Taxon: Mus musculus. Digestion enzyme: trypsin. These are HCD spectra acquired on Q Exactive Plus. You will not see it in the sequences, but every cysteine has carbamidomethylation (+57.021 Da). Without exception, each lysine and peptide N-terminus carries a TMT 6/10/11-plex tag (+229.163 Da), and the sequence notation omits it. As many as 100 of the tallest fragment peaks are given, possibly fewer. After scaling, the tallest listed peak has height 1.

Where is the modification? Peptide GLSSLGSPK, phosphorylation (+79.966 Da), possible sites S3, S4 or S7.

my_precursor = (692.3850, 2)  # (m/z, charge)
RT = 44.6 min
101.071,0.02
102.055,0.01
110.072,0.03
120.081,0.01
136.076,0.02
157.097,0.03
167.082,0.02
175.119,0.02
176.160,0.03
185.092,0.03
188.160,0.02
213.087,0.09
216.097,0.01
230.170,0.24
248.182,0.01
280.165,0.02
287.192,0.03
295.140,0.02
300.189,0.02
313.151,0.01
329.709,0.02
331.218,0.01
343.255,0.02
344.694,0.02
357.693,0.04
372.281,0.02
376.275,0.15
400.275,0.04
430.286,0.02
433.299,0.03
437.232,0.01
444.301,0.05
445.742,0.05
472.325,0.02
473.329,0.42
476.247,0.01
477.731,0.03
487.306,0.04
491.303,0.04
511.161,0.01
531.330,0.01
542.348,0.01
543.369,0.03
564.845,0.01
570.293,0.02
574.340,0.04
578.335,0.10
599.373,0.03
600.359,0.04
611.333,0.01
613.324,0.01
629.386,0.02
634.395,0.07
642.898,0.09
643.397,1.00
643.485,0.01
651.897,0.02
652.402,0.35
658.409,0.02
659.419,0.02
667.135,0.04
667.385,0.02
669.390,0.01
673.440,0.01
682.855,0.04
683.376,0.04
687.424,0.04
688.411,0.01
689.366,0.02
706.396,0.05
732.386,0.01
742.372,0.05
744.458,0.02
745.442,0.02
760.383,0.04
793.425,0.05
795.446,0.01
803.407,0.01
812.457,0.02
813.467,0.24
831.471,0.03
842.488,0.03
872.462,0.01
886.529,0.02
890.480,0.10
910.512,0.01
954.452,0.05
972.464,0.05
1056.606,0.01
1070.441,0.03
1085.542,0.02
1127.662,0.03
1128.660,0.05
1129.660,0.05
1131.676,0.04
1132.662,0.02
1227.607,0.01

The site is S7: GLSSLGS[+79.9663]PK. What is seen for b4 at 574.340 and b5 at 687.424 fits S7 and does not fit S4. Localization to S7 is in line with b3 at 487.306, b4 at 574.340 and b5 at 687.424; localization to S3 is not.

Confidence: 99%
Fragment ions: y1 (376.28) | y2 (473.33) | b1 (287.19) | b2 (400.28) | b3 (487.31) | b4 (574.34) | b5 (687.42) | y3-H3PO4 (542.35) | y4-H3PO4 (599.37) | y4-H3PO4++ (300.19) | b7-H3PO4 (813.47) | b8-H3PO4 (910.51) | a2 (372.28) | p-H3PO4++ (643.40) | p-H2O++ (683.38) | intact tag (230.17)